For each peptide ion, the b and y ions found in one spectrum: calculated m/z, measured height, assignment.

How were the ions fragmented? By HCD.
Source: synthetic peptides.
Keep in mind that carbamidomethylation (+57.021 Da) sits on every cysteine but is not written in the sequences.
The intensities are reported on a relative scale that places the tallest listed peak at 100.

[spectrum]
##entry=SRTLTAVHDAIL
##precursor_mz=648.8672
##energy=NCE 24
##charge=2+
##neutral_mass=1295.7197
mz          norm. int.  Annotation
433.75      7           b8++
491.26      28          b9++
526.78      100         b10++
568.31      7           y5
583.32      88          b11++
630.36      2           b6
729.43      9           b7
866.48      3           b8

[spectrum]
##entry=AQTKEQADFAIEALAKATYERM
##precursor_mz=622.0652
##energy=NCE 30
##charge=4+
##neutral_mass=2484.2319
mz          norm. int.  Annotation
150.06      1           y1
200.10      45          b2
301.15      6           b3
306.16      6           y2
343.68      3           b6++
379.20      3           b7++
385.21      10          y10+++
429.25      2           b4
435.20      4           y3
436.71      15          b8++
449.73      9           y7++
465.91      5           y12+++
485.24      14          y8++
510.24      12          b9++
538.62      3           y14+++
541.79      16          y9++
545.76      7           b10++
558.29      10          b5
577.31      55          y10++
598.27      10          y4
602.30      2           b11++
641.83      100         y11++
643.32      6           y17+++
666.83      2           b12++
686.35      8           b6
698.37      92          y12++
729.04      8           y19+++
733.89      72          y13++
757.38      12          b7
762.72      60          y20+++
770.35      36          y6
794.40      4           b15++
805.41      2           y21+++
807.42      34          y14++
864.93      20          y15++
872.41      26          b8
898.45      17          y7
900.45      12          y16++
964.48      5           y17++
969.48      16          y8
1019.48     4           b9
1029.00     11          y18++
1082.57     5           y9
1090.52     10          b10
1153.60     4           y10
1282.65     4           y11

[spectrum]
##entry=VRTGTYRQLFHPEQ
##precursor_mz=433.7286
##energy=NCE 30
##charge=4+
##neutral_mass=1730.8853
mz          norm. int.  Annotation
147.08      21          y1
256.18      4           b2
258.15      1           b5++
357.22      1           b3
373.17      1           y3
414.25      7           b4
417.73      7           b7++
453.91      13          b11+++
481.76      11          b8++
486.27      4           b12+++
515.29      5           b5
529.28      33          b13+++
538.30      9           b9++
611.84      39          b10++
680.37      100         b11++

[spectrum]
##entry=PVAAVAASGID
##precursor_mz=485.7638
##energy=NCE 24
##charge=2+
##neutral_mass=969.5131
mz          norm. int.  Annotation
134.04      37          y1
197.13      5           b2
247.13      30          y2
268.17      9           b3
304.15      6           y3
339.20      18          b4
391.18      14          y4
438.27      22          b5
462.22      6           y5
509.31      28          b6
533.26      7           y6
580.35      21          b7
667.38      9           b8
724.40      100         b9
837.48      6           b10